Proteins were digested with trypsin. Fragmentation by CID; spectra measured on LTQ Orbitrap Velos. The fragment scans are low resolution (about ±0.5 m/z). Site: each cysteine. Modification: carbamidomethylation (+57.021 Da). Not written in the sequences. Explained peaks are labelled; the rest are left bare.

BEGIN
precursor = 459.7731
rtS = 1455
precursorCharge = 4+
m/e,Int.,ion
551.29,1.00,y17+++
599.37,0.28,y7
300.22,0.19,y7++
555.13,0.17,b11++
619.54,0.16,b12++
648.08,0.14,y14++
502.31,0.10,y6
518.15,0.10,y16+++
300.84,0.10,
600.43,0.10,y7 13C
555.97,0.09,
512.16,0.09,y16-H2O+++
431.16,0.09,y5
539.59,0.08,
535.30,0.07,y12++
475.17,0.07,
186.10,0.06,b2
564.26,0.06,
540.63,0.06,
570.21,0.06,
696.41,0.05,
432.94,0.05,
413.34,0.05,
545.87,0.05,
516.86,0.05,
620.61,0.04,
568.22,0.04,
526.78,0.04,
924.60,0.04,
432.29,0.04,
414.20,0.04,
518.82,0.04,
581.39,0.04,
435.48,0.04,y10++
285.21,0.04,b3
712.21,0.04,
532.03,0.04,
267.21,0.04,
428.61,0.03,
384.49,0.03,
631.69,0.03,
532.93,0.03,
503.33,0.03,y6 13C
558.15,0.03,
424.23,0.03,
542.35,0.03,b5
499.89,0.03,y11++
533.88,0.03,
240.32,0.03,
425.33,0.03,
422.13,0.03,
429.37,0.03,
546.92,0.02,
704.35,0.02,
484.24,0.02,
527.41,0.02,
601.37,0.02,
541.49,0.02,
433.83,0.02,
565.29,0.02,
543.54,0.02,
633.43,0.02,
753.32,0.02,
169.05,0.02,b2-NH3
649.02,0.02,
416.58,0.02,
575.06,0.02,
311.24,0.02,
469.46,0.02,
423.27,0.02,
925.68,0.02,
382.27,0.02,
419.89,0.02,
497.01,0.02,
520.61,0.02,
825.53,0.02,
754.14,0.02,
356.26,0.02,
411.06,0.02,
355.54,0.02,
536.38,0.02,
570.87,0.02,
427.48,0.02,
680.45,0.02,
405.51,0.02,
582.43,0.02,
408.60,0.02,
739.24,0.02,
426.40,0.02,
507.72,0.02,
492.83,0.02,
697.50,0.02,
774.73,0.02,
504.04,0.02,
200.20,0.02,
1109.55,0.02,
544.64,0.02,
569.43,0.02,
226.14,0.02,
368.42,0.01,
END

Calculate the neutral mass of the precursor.
Computed: 1835.063 Da. Method: (m/z − 1.00728) × 4.

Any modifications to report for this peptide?
No modifications to list.

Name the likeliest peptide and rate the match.
GKVEKPKAEAAKPAAAAAK (0.99)